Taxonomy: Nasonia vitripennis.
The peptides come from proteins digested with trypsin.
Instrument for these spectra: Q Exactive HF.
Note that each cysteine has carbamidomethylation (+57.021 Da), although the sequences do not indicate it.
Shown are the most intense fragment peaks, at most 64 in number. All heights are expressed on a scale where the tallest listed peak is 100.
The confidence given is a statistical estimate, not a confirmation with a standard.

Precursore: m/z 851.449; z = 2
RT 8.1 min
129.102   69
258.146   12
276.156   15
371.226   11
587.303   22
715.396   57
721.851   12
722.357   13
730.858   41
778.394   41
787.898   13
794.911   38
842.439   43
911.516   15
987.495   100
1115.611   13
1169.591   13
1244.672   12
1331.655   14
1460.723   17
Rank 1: IKESEKPVEEKEEK
Reliability: 99%
Molecular formula: C73H124N18O28
Monoisotopic mass: 1700.8832 Da
Backbone bonds with an ion: 9 of 13
Protein match: Enolase-phosphatase E1 (A0A7M7Q3N3)
Location: 327-340
Ions assigned: 987.495 = y8 | 129.102 = y1-H2O | 715.396 = b6 | 842.439 = precursor-H2O++ | 778.394 = b13++ | 730.858 = y12++ | 794.911 = y13++ | 587.303 = b5 | 1460.723 = y12 | 911.516 = b8 | 276.156 = y2 | 1331.655 = y11 | 1169.591 = b10 | 1115.611 = y9 | 722.357 = y12-NH3++ | 258.146 = y2-H2O | 721.851 = y12-H2O++ | 371.226 = b3